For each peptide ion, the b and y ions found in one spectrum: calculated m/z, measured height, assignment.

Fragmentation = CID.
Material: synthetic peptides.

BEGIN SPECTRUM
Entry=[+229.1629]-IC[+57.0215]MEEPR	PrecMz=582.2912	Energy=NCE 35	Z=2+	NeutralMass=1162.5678
# mass/charge	rel. int.	Annotation
175.12	5	y1
272.17	67	y2
343.25	5	b1
401.21	6	y3
503.28	3	b2
530.26	1	y4
634.33	4	b3
661.30	3	y5
763.37	22	b4
821.33	7	y6
892.41	100	b5
989.46	2	b6
END SPECTRUM

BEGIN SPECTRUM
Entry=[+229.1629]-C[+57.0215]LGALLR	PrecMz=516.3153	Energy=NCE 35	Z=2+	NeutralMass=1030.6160
# mass/charge	rel. int.	Annotation
175.12	35	y1
288.20	4	y2
390.20	27	b1
401.29	3	y3
472.32	4	y4
503.28	13	b2
529.35	21	y5
560.31	10	b3
631.34	53	b4
642.43	27	y6
744.43	100	b5
857.51	59	b6
END SPECTRUM

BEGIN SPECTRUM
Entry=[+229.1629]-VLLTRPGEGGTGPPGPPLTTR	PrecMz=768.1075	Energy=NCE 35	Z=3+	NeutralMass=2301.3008
# mass/charge	rel. int.	Annotation
276.17	2	y2
294.18	2	y5++
329.24	23	b1
342.71	7	y6++
377.21	3	y3
406.78	23	b5++
419.74	5	y8++
442.32	22	b2
455.31	2	b6++
468.27	32	y9++
483.82	3	b7++
490.30	3	y4
496.78	2	y10++
547.30	3	y11++
548.34	44	b8++
555.41	18	b3
576.85	4	b9++
587.35	10	y5
604.33	2	y13++
605.36	9	b10++
655.89	12	b11++
656.45	23	b4
668.85	2	y14++
684.40	58	y6
697.36	1	y15++
732.92	40	b13++
741.43	30	y7
745.88	12	y16++
781.45	4	b14++
809.96	92	b15++
812.56	10	b5
823.93	5	y17++
838.48	35	y8
858.49	8	b16++
874.46	20	y18++
907.01	2	b17++
909.61	4	b6
931.00	34	y19++
935.53	30	y9
963.55	27	b18++
966.63	2	b7
987.54	100	y20++
992.55	25	y10
1014.08	15	b19++
1064.60	26	b20++
1093.60	5	y11
1095.67	5	b8
1150.62	3	y12
1152.69	2	b9
1207.64	23	y13
1209.72	3	b10
1310.76	2	b11
1367.78	5	b12
1393.71	2	y15
1490.76	13	y16
1618.91	2	b15
END SPECTRUM

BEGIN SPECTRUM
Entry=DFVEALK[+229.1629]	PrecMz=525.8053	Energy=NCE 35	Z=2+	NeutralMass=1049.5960
# mass/charge	rel. int.	Annotation
263.10	11	b2
362.17	22	b3
376.28	100	y1
394.76	18	y5++
468.29	4	y6++
489.36	57	y2
491.21	20	b4
560.40	28	y3
562.25	40	b5
675.33	84	b6
689.44	31	y4
788.51	5	y5
END SPECTRUM

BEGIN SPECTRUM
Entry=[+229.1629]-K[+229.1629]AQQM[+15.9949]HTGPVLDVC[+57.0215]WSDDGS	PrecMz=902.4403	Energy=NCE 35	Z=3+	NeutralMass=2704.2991
# mass/charge	rel. int.	Annotation
329.74	3	b2++
393.13	4	y4
393.77	1	b3++
457.79	4	b4++
480.16	6	y5
531.31	7	b5++
587.43	7	b1
599.84	21	b6++
650.37	49	b7++
658.47	12	b2
666.24	19	y6
678.88	19	b8++
727.40	11	b9++
776.94	54	b10++
786.52	11	b3
822.85	4	y15++
826.27	25	y7
833.48	40	b11++
890.99	24	b12++
914.58	4	b4
925.34	11	y8
940.53	100	b13++
960.40	1	y17++
1020.54	32	b14++
1024.43	1	y18++
1040.36	4	y9
1059.95	4	y19++
1061.62	4	b5
1113.58	33	b15++
1153.45	7	y10
1157.10	3	b16++
1198.68	4	b6
1214.61	4	b17++
1252.52	3	y11
1272.12	3	b18++
1299.72	1	b7
1349.57	4	y12
1406.59	4	y13
1507.64	3	y14
1644.70	1	y15
END SPECTRUM

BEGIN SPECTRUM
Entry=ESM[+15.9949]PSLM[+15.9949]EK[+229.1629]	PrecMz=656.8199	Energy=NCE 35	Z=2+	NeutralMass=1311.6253
# mass/charge	rel. int.	Annotation
364.12	5	b3
376.28	14	y1
383.22	1	y4++
426.74	2	y5++
475.26	100	y6++
505.32	17	y2
548.78	20	y7++
592.30	3	y8++
765.44	8	y4
808.32	2	b7
852.47	3	y5
937.36	2	b8
949.52	44	y6
END SPECTRUM

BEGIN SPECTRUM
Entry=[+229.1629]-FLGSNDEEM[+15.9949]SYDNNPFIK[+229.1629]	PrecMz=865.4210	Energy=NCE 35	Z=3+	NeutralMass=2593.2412
# mass/charge	rel. int.	Annotation
367.24	20	y4++
376.28	68	y1
377.24	14	b1
424.27	7	y5++
481.29	2	y6++
489.36	27	y2
490.32	17	b2
547.34	5	b3
620.33	5	y8++
634.38	10	b4
636.43	24	y3
663.85	5	y9++
733.48	100	y4
737.37	8	y10++
748.42	8	b5
801.89	27	y11++
847.52	90	y5
923.92	20	y13++
961.57	15	y6
980.94	7	y14++
992.49	10	b7
1024.46	7	y15++
1052.97	29	y16++
1076.59	3	y7
1109.51	42	y17++
1121.53	8	b8
1239.66	5	y8
1268.57	12	b9
1326.69	5	y9
1355.60	10	b10
1518.66	2	b11
1633.69	5	b12
1747.73	3	b13
1846.84	3	y13
1861.77	7	b14
END SPECTRUM

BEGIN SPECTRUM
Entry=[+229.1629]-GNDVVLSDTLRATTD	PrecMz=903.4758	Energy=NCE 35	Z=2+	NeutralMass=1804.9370
# mass/charge	rel. int.	Annotation
287.19	2	b1
389.21	1	y7++
401.23	8	b2
516.26	86	b3
546.78	1	y10++
563.28	4	y5
615.33	29	b4
645.85	3	y12++
676.36	5	y6
700.39	27	b11++
703.36	1	y13++
714.40	40	b5
735.91	6	b12++
760.38	5	y14++
777.41	100	y7
786.43	33	b13++
827.48	40	b6
836.96	61	b14++
892.44	4	y8
914.51	7	b7
979.47	17	y9
1029.54	79	b8
1092.55	23	y10
1130.59	5	b9
1191.62	18	y11
1243.67	5	b10
1290.69	64	y12
1405.72	5	y13
1519.76	2	y14
END SPECTRUM